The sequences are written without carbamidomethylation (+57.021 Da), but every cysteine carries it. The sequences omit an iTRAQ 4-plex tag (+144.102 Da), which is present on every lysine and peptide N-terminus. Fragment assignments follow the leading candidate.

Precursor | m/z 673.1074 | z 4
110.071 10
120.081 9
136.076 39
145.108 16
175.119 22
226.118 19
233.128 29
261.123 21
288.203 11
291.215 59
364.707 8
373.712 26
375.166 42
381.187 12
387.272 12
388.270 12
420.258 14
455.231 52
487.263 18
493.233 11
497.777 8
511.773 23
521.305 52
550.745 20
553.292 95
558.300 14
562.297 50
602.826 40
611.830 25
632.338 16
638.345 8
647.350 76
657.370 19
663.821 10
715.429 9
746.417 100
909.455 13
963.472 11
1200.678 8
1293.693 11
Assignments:
mz,ion
110.071,imm(H)
136.076,imm(Y)
145.108,intact tag
226.118,int. PQ
233.128,int. YP-CO
261.123,int. YP
291.215,y1
364.707,y5-H2O++
373.712,y5++
375.166,int. PYN
420.258,y2
455.231,b7++
487.263,b3
511.773,b8++
521.305,y3
553.292,b9-H2O++
558.300,b4
562.297,b9++
602.826,b10-H2O++
611.830,b10++
632.338,y4-NH3
638.345,b11-H2O++
647.350,b11++
657.370,b5
746.417,y5
909.455,b7
1293.693,b11
Possible peptides: {"NLDAVHDITVAYPYNIPQTEK": "confident, 99%"}
Error: +0.1 ppm
Explained intensity: 85%
Cleavages seen: 12 of 20
Precursor neutral mass: 2688.400 Da

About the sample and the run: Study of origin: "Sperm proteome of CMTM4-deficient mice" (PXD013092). The sample originates from Mus musculus. Sample details: material: sperm; itraq mix: Cmtm4 knockout and wild type. Protein cleavage by trypsin. Instrument | Q Exactive.